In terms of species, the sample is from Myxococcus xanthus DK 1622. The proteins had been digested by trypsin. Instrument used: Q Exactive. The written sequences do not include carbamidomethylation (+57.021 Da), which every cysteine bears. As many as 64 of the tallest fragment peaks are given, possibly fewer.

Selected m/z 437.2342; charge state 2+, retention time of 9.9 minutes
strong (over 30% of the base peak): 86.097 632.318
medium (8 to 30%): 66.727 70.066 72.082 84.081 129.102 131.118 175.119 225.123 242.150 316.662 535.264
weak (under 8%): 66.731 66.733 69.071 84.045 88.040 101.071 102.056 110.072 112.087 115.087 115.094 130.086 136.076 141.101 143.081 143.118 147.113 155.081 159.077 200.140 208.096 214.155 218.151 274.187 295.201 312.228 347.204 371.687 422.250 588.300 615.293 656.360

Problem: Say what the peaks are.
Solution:
70.066	immonium P
84.045	immonium Q-NH3
86.097	immonium L/I
101.071	immonium Q
112.087	immonium R-NH3
155.081	int. PG
175.119	y1
214.155	a2
225.123	b2-NH3
242.150	b2
316.662	y6++
347.204	y3
371.687	y7-H2O++
535.264	y5
615.293	y6-NH3
632.318	y6

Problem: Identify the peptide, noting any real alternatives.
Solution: {"IQPGMTAR": "probable, 90%"}

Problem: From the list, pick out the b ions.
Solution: b2.

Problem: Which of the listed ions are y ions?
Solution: y1, y3, y5 and y6.